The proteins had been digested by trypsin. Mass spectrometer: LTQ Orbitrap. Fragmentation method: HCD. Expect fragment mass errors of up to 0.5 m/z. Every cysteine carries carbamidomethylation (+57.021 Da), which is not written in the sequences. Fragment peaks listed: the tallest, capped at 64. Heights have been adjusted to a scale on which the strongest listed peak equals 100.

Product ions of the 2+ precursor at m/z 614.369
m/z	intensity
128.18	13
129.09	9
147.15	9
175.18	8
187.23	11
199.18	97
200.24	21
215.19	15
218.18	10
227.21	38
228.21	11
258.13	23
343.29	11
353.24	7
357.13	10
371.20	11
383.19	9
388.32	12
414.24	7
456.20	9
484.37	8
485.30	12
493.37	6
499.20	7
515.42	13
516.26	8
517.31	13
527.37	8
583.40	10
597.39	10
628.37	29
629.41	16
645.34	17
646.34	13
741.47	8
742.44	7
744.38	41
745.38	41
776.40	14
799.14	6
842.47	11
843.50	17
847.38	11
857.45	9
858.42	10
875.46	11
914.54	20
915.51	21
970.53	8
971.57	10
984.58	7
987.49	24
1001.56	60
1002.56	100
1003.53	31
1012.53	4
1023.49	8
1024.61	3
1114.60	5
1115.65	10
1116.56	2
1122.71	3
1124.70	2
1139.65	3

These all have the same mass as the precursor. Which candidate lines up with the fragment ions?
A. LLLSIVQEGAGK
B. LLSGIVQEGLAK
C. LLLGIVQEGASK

Best fit: B
Ion matches (b and y): 5 for A, 14 for B and 4 for C.

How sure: confident
Matched peaks:
y1: 147.15
y2: 218.18
y4: 388.32
y5: 517.31
y6: 645.34
y7: 744.38
y8: 857.45
y9: 914.54
y10: 1001.56
y11: 1114.60
b2: 227.21
b4: 371.20
b5: 484.37
b6: 583.40
y5-H2O: 499.20
y6-NH3: 628.37
y10-NH3: 984.58
b4-H2O: 353.24
a2: 199.18
a4: 343.29
y6-NH3 13C: 629.41